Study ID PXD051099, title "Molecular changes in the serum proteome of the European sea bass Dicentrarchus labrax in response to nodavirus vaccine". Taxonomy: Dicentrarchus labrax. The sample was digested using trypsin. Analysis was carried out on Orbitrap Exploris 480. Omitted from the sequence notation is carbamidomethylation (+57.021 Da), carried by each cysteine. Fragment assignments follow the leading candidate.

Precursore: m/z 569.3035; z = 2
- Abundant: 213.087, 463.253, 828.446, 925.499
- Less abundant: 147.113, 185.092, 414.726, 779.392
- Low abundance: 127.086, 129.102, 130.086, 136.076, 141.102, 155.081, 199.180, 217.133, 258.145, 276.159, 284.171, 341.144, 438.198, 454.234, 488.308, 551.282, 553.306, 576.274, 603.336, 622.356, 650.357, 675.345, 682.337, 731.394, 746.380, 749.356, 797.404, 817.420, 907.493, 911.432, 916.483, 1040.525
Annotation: 147.113: y1, 911.432: y8, 129.102: y1-H2O, 130.086: y1-NH3, 622.356: b6-H2O, 199.180: a2, 136.076: immonium Y
Peptide candidates:
1. LLGNEIGYMK [tentative]
Precursor neutral mass: 1136.592 Da